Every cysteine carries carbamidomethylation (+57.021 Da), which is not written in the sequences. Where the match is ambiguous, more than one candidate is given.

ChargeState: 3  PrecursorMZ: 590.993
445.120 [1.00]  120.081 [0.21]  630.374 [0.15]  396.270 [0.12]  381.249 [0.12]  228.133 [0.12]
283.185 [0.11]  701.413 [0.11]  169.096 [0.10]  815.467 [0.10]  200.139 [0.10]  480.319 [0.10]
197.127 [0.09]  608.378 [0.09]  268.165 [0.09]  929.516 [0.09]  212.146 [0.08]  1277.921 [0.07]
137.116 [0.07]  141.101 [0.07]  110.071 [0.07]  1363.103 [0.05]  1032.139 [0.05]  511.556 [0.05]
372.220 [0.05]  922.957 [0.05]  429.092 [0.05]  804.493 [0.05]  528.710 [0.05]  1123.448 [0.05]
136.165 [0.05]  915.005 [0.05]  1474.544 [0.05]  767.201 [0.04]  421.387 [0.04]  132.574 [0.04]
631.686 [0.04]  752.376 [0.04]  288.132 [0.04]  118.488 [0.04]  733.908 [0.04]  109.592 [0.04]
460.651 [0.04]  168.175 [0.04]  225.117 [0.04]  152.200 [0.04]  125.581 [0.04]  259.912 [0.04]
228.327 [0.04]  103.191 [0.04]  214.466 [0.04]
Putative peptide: APVIVQFSNGGASFIAGK(+8) (0.99)
Modified residues: a heavy SILAC label on K18 | Formula: C75[13C]6H127N19[15N]2O23 | Theoretical neutral mass: 1769.9556 Da | Share of listed intensity explained: 33% | Backbone bonds with an ion: 10 of 17 | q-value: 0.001 | Organism: Escherichia coli | Precursor neutral mass: 1769.957 Da | Stretches of unproven order: A1-P2, F7-G11, S13-F14, G17-K18
Fragment assignments:
212.146  y2
283.185  y3
396.270  y4
630.374  y6
701.413  y7
169.096  b2
268.165  b3
381.249  b4
480.319  b5
608.378  b6
137.116  y1-H2O
141.101  a2
120.081  imm(F)

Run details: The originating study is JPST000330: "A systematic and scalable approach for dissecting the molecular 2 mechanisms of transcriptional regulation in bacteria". Sample from Escherichia coli. The digest was prepared with trypsin. For these measurements the instrument was LTQ Orbitrap Elite and fragmentation was done by HCD.